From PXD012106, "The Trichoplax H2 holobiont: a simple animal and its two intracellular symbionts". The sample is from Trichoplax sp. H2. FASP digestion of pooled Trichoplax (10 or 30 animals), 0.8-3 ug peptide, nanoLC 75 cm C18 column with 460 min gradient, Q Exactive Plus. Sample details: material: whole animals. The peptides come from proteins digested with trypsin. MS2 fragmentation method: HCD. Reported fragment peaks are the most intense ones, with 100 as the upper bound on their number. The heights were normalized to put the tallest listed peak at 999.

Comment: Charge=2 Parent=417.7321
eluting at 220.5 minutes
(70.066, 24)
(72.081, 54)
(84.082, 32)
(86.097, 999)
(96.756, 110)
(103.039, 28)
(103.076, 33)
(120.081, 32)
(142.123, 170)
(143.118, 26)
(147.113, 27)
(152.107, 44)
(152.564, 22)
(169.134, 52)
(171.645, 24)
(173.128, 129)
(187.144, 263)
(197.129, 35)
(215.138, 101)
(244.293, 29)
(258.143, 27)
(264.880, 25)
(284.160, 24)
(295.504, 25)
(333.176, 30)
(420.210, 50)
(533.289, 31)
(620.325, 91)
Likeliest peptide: LTSLSGEK (confidence 0.99)
Precursor mass error: +0.2 ppm; Bond coverage: 5 of 7; Source protein: HMG box domain-containing protein (TRIADDRAFT_56397, B3RY09); Measured neutral mass: 833.450 Da
Annotated peaks: 84.082 (imm. K-NH3); 86.097 (imm. L/I); 147.113 (y1); 187.144 (a2); 197.129 (b2-H2O); 215.138 (b2); 258.143 (y2-H2O); 284.160 (b3-H2O); 333.176 (y3); 420.210 (y4); 533.289 (y5); 620.325 (y6)